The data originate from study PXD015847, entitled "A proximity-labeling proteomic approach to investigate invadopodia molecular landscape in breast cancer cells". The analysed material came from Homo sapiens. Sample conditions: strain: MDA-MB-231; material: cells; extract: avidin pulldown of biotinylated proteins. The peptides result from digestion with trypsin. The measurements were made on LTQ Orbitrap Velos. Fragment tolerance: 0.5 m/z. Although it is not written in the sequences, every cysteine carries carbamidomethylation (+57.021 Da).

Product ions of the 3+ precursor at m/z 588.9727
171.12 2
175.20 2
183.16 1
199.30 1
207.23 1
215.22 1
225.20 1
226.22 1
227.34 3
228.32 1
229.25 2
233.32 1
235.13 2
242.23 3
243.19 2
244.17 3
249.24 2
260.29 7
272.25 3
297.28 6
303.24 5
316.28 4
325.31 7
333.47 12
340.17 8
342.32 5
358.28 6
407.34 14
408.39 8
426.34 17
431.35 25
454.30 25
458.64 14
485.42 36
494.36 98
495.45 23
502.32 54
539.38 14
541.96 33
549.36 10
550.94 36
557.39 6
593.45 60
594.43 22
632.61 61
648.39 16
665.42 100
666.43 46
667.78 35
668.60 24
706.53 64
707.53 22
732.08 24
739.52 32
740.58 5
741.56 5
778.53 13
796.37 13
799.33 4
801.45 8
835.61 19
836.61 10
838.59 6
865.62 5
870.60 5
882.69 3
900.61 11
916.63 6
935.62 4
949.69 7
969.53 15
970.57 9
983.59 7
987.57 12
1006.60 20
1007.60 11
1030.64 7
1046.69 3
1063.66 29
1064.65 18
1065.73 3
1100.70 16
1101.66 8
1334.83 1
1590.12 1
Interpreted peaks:
175.20  y_1 +R
431.35  y_3 +QQ
502.32  y_4 +A
665.42  y_5 +Y
333.47  y_5++
778.53  y_6 +L
865.62  y_7 +S
801.45  b_7
900.61  b_8 +V
987.57  b_9 +S
494.36  b_9++
1100.70  b_10 +L
632.61  b_11++ +Y
1334.83  b_12 +A
667.78  b_12++
732.08  b_13++ +Q
796.37  b_14++ +Q
648.39  y_5-NH3
969.53  b_9-H2O
541.96  b_10-H2O++
485.42  b_9-H2O++ or y_4-NH3
550.94  b_10++ or y_14+++
666.43  y_5 isotope
970.57  b_9-H2O isotope
1101.66  b_10 isotope
Possible peptides:
- N[Deamidated]GFRPLDVSLYAQQR, strong, 90%
Formula: C78H121N23O24; Error: +0.4 ppm; Matched intensity: 53%; Protein: La-related protein 4B (LARP4B, Q92615); Residues: 322-336; Protein's organism: Homo sapiens; Observed mass: 1763.896 Da; Order not fixed by the main ion series: N1-D7